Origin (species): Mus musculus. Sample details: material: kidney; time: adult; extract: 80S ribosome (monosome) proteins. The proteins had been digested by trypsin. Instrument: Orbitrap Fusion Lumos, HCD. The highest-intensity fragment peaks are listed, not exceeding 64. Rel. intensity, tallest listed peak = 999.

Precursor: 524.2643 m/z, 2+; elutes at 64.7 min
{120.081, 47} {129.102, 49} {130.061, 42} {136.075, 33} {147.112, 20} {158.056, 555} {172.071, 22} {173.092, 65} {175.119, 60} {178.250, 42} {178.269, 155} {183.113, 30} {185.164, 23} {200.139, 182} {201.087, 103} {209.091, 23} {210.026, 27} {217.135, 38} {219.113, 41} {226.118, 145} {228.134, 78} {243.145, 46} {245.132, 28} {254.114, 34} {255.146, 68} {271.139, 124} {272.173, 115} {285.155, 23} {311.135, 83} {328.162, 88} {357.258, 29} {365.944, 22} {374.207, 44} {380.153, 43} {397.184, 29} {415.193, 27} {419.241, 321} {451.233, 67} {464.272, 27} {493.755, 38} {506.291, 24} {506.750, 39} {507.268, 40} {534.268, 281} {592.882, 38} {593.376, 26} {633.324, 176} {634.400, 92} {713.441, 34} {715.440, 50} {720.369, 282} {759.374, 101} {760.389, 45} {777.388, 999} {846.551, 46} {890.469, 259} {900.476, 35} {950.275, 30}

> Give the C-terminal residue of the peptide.
The residue is arginine (R).

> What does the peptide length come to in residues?
9 amino acid residues.

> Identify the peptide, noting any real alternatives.
[+43.0058]-NLGSVDFPR, probability 85%; none of these, probability 15%

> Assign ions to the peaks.
ion	m/z
Imm-F	120.081
a1+	130.061
b1+	158.056
y1+	175.119
a2+	243.145
b2-NH3+	254.114
y2-NH3+	255.146
b2+	271.139
y2+	272.173
b3-NH3+	311.135
b3+	328.162
b4-H2O+	397.184
b4+	415.193
y3+	419.241
y4+	534.268
y6+	720.369
y7-H2O+	759.374
y7+	777.388
y8+	890.469

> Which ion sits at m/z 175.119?
Peak at m/z 175.119, assigned y1+: the last residue (R), charge 1+.

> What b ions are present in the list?
b1, b2, b3 and b4.